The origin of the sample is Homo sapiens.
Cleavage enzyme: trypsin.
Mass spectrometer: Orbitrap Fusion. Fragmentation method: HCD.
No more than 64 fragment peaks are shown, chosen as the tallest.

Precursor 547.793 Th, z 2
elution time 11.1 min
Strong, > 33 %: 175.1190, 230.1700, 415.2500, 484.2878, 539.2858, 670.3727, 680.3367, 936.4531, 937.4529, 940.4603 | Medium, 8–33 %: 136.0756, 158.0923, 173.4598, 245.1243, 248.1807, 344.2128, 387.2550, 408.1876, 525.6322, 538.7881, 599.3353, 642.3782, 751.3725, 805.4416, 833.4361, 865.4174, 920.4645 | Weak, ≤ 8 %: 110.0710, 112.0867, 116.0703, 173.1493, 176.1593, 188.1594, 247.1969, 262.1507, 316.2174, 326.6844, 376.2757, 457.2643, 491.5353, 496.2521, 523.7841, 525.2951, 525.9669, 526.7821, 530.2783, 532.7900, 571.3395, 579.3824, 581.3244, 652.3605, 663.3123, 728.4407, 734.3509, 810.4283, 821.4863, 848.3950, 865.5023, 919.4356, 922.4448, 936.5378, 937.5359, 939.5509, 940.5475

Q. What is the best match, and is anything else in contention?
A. (tmt)-NAPSAYSR
Reliability: 0.99
Competing matches: none found

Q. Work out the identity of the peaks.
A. y1 175.1190 | y2 262.1507 | y4 496.2521 | y6 680.3367 | y7 751.3725 | b1 344.2128 | b2 415.2500 | b4 599.3353 | b5 670.3727 | b6 833.4361 | b7 920.4645 | y1-NH3 158.0923 | y2-NH3 245.1243 | y3-NH3 408.1876 | y6-NH3 663.3123 | y7-NH3 734.3509 | b4-H2O 581.3244 | b5-H2O 652.3605 | a1 316.2174 | a2 387.2550 | a4 571.3395 | a5 642.3782 | a6 805.4416 | prec-H2O 2+ 538.7881 | prec-NH3 2+ 539.2858 | imm R-NH3 112.0867 | imm Y 136.0756 | intact tag 230.1700

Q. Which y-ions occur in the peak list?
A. y1, y2, y4, y6 and y7.